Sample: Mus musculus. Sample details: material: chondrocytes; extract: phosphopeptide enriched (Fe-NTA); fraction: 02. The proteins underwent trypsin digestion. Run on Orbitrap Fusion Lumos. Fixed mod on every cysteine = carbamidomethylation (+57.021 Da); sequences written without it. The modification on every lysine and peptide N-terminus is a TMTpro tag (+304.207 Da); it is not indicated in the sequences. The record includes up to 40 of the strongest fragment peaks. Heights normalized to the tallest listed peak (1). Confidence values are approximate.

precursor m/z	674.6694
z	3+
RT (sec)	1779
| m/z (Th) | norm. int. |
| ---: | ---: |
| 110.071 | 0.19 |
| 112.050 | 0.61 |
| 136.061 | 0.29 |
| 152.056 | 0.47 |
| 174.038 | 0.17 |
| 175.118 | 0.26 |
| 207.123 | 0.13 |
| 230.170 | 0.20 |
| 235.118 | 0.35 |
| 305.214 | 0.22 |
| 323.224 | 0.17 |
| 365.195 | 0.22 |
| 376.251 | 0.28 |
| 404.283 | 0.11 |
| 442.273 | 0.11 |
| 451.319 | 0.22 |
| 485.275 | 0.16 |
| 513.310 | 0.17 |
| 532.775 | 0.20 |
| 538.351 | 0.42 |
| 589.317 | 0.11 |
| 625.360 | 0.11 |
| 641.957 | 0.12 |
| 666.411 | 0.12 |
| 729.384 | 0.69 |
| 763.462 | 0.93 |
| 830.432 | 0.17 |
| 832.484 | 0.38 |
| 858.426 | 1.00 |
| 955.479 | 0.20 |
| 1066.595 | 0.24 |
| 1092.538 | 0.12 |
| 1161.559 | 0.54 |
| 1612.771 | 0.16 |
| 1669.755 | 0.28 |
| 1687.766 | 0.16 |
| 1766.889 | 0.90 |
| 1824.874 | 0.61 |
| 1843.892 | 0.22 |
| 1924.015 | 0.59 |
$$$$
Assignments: 110.071 imm. H, 207.123 int(PH-CO), 235.118 int(PH), 305.214 tag ion, 365.195 b4++, 376.251 b1+, 451.319 y1+, 485.275 y6-H3PO4++, 513.310 b2+, 538.351 y2+, 666.411 y3+, 729.384 b4+, 763.462 y4+, 830.432 a5+, 832.484 y5-H3PO4+, 858.426 b5+, 955.479 b6+, 1066.595 y7-H3PO4+, 1092.538 b7+, 1161.559 b8-H3PO4+
Putative IDs:
#1 AHTDEPHS[+79.9663]PQSK - very high
PTMs: phosphorylation on S8
Mass error: -0.0 ppm
From protein: Zinc phosphodiesterase ELAC protein 2 (Elac2, Q80Y81)
Location: 808-819
Organism: Mus musculus
Precursor neutral mass: 2020.986 Da
Order not shown by the fragments: T3-D4